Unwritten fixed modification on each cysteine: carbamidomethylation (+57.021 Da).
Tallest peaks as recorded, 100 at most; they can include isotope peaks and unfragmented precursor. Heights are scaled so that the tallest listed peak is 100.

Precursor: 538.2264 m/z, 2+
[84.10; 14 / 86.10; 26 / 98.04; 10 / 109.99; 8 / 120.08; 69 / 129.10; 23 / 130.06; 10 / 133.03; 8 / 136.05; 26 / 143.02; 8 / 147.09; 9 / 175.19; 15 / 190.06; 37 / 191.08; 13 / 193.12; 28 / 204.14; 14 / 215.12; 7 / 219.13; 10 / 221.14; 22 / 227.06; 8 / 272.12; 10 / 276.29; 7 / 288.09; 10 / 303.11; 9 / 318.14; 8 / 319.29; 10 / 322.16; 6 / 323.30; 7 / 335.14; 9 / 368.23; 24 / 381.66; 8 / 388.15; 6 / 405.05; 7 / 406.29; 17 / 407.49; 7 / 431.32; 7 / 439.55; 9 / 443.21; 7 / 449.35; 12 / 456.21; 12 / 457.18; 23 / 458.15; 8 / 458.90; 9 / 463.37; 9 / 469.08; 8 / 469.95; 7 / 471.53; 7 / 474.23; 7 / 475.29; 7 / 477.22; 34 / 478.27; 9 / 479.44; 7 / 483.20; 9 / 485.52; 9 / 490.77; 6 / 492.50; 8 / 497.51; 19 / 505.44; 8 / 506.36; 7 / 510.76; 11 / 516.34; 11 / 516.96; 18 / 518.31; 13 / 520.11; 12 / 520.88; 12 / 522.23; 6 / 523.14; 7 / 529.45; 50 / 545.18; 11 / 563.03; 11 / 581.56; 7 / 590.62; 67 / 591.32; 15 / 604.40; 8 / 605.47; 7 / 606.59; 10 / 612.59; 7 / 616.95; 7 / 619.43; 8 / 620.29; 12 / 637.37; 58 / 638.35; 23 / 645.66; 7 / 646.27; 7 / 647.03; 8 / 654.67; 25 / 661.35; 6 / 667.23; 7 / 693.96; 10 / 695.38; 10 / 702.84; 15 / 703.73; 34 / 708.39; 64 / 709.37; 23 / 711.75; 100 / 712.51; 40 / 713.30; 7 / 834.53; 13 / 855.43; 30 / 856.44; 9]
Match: GYFACAACR (very high)
PTMs: only the fixed ones; Elemental formula: C45H66N14O13S2; Calculated mass: 1074.4375 Da; Precursor mass error: +0.7 ppm; Explained intensity: 35%; Bond coverage: 7 of 8; Protein match: Peptide-methionine (R)-S-oxide reductase (TGME49_314000, S8G2R7); Protein positions: 132-140; Organism: Toxoplasma gondii; Neutral mass: 1074.438 Da; Stretches of unproven order: G1-Y2
Fragment matches: F immonium (120.08); y6 (708.39); y5 (637.37); precursor-H2O++ (529.45); y4 (477.22); y7 (855.43); a2 (193.12); Y immonium (136.05); b3 (368.23); y6 isotope (709.37); y5 isotope (638.35); b2 (221.14); y3 (406.29); y1 (175.19); y5-NH3 (620.29); y5++ (319.29); y2 (335.14); y4 isotope (478.27); y7 isotope (856.44); y2-NH3 (318.14); y3-H2O (388.15)

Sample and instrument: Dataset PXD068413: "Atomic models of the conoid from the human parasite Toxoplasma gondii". Source organism: Toxoplasma gondii. Cryo-EM structures of the Toxoplasma gondii conoid complexes were determined and conoid proteins identified. Proteomics of isolated conoid preparations (gel-separated, pooled sections) supported protein identification; a single run is deposited. Peptides were generated by digestion with trypsin. Which instrument? Orbitrap Eclipse. Fragment tolerance: 0.5 m/z.